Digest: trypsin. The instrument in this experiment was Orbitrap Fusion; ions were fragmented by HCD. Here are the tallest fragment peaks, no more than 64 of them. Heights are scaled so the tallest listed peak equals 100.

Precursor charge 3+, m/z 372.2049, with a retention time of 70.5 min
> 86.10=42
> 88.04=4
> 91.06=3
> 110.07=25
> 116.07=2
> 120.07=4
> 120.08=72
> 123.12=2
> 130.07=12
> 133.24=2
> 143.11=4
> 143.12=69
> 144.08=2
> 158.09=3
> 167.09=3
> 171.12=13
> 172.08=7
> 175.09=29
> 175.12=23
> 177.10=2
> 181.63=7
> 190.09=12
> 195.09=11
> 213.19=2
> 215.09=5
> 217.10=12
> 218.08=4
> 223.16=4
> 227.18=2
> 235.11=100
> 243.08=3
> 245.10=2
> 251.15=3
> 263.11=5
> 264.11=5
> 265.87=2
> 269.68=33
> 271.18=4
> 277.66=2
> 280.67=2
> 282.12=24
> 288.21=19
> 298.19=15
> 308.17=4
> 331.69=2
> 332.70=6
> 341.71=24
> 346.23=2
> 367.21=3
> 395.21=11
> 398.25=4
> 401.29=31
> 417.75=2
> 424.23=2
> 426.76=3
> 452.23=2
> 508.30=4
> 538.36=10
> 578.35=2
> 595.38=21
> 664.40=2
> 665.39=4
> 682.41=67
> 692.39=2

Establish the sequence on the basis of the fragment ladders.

The uncharged mass of the precursor at m/z 372.2049 (3+) is 1113.593 Da.

From a start of water plus a proton (19.018), the y ions read from the C-terminal end:
y1 175.12: +156.10 = R
y2 288.21: +113.09 = L/I
y3 401.29: +113.08 = L/I
y4 538.36: +137.07 = H
y5 595.38: +57.02 = G
y6 682.41: +87.03 = S
What is left from the last y ion to MH+: 432.19 = an unresolved gap

These steps get as far as <gap 432.19>SGHLLR, leaving the gaps open. L stands for leucine or isoleucine, which have the same mass.

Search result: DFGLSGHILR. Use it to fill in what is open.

432.19 Da is DFGL, whose residues add up to 432.201.
Calculated mass 1113.593 Da; observed 1113.593 Da.

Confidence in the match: 99%
Identified fragments:
- L/I immonium, 86.10
- a1, 88.04
- H immonium, 110.07
- F immonium, 120.08
- internal GL-CO, 143.12
- y1-NH3, 158.09
- internal GH-CO, 167.09
- internal GL, 171.12
- y1, 175.12
- internal GH, 195.09
- internal HI-CO, 223.16
- internal IL, 227.18
- a2, 235.11
- b2-H2O, 245.10
- internal HI, 251.15
- b2, 263.11
- internal SGH-H2O, 264.11
- y4^2+, 269.68
- y2-NH3, 271.18
- internal SGH, 282.12
- y2, 288.21
- y5^2+, 298.19
- internal GHI, 308.17
- y6-H2O^2+, 332.70
- y6^2+, 341.71
- internal LSGH, 395.21
- y7^2+, 398.25
- y3, 401.29
- y8^2+, 426.76
- y4, 538.36
- y5-NH3, 578.35
- y5, 595.38
- y6-H2O, 664.40
- y6-NH3, 665.39
- y6, 682.41